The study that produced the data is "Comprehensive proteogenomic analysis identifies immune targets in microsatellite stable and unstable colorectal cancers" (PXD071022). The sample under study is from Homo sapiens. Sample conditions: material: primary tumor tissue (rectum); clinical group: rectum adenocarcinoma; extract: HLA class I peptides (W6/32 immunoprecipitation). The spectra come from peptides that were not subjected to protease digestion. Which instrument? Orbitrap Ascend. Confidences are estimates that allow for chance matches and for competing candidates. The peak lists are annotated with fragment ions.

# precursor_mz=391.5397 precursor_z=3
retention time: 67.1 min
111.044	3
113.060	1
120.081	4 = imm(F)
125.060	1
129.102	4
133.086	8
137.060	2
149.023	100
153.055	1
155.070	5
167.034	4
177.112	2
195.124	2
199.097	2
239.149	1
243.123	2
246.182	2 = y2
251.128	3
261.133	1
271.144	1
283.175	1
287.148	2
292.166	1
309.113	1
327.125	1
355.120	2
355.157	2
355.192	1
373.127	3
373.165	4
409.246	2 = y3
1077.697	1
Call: KMEEFVYKV - 90%
Modifications: none; Calculated mass: 1171.5947 Da; Backbone bonds with an ion: 2 of 8; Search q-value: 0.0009; Source protein: Adiponectin receptor protein 1 (ADIPOR1, Q96A54); Protein positions: 79-87; Species: Homo sapiens; Observed mass: 1171.597 Da; Order not fixed by the main ion series: K1-V6, K8-V9